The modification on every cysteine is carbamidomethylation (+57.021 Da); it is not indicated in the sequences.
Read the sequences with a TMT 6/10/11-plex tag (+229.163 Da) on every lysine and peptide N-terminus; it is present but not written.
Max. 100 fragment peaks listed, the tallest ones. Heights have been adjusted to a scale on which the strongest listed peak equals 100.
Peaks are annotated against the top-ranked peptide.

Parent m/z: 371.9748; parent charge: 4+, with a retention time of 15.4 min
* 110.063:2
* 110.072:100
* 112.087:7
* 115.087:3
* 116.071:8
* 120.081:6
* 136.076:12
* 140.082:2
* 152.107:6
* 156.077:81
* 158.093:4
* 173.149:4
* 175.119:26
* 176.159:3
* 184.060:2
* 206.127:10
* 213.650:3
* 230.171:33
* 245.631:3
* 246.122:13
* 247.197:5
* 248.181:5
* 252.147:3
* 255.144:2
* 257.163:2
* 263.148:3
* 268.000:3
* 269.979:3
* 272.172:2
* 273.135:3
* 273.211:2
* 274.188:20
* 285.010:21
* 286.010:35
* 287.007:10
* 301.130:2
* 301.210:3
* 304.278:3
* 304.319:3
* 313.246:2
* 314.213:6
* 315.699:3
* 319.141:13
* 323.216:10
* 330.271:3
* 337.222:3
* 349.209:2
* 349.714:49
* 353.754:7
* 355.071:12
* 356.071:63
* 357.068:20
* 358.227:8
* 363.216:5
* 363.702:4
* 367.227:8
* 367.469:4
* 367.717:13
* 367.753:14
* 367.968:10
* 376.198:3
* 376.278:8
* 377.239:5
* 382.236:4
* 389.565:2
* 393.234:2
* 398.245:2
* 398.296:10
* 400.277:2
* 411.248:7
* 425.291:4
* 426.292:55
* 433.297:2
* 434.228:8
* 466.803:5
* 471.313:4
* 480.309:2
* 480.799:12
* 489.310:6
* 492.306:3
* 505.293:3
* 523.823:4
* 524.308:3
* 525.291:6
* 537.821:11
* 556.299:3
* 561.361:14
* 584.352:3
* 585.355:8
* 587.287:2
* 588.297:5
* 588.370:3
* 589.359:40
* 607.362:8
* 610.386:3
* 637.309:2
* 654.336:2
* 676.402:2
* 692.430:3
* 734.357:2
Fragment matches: y1 (175.12) | y2 (274.19) | y3 (411.25) | y3²⁺ (206.13) | y4 (525.29) | y4²⁺ (263.15) | y5 (654.34) | y6²⁺ (376.20) | b1 (377.24) | b2²⁺ (367.75) | b4²⁺ (480.80) | b5²⁺ (537.82) | y1-NH3 (158.09) | y2-NH3 (257.16) | y3-H2O (393.23) | y5-NH3 (637.31) | y6-NH3 (734.36) | prec-H2O⁴⁺ (367.47) | prec-NH3⁴⁺ (367.72) | immonium H (110.07) | immonium R-NH3 (112.09) | immonium F (120.08) | tag ion (230.17) | prec-NH3⁴⁺ 13C (367.97)
Putative peptide: FKPENHVR
Certainty: firm
Mods: only the fixed ones; Explained intensity: 31%; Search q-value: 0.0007

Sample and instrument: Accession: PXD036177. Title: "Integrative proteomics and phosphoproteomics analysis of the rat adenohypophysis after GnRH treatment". Sample: Rattus norvegicus. Recorded for this sample: material: adenohypophysis; multiplexed conditions: negative control and GnRH (gonadorelin) treated. The enzyme used for digestion was trypsin. Data were collected with HCD fragmentation on Q Exactive HF.